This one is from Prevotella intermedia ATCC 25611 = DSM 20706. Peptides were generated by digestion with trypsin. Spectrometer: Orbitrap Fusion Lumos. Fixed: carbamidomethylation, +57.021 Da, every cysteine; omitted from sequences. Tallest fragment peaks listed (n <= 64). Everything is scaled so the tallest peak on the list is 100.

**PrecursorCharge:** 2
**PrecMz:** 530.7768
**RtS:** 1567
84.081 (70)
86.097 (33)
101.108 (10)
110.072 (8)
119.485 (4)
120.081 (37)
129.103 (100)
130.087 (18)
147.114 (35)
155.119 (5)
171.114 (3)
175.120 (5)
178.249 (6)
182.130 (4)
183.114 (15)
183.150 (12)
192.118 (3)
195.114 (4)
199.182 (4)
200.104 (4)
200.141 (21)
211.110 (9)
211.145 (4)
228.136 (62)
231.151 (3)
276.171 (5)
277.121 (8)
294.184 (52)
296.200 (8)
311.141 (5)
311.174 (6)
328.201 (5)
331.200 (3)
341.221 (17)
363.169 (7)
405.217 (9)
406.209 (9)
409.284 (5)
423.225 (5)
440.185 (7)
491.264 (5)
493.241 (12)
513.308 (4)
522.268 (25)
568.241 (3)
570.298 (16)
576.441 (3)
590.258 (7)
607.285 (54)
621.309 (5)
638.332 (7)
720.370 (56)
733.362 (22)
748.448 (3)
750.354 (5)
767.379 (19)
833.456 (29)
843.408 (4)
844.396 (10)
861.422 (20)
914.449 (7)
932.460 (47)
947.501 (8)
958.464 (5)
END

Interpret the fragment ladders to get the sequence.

At charge 2+, a precursor m/z of 530.7768 gives a neutral mass of 1059.539 Da.

Series: y; read from: C-terminus; start: water plus a proton (19.018):
y1 147.114: +128.096 = K
y2 294.184: +147.070 = F
y3 423.225: +129.041 = E
y4 570.298: +147.073 = F
y5 733.362: +163.064 = Y
y6 861.422: +128.060 = Q
y7 932.460: +71.038 = A
From the last y ion to the intact peptide (MH+): 128.09 = K

The b series is read from the N-terminus and starts from a proton (1.007):
b2 200.141: +199.134 = a gap that could be A + K
b3 328.201: +128.060 = Q
b4 491.264: +163.063 = Y
b5 638.332: +147.068 = F
b6 767.379: +129.047 = E
b7 914.449: +147.070 = F
Difference between MH+ less water and the last b ion: 128.09 = K

Matched peptide: KAQYFEFK. Calculated mass: 1059.539 Da.

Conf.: 99%
Peak identities:
129.103  y1-H2O+
84.081  imm(K-NH3)
294.184  y2+
932.460  y7+
120.081  imm(F)
147.114  y1+
522.268  p-NH3++
733.362  y5+
200.141  b2+
861.422  y6+
767.379  b6+
130.087  y1-NH3+
570.298  y4+
183.114  b2-NH3+
844.396  y6-NH3+
101.108  a1+
405.217  y3-H2O+
277.121  internal-FE
638.332  b5+
363.169  internal-AQY
914.449  b7+
440.185  internal-YFE
311.174  b3-NH3+
491.264  b4+
276.171  y2-H2O+
621.309  b5-NH3+
311.141  internal-YF
423.225  y3+
750.354  b6-NH3+
328.201  b3+
200.104  internal-AQ
843.408  y6-H2O+
182.130  b2-H2O+
568.241  internal-QYFE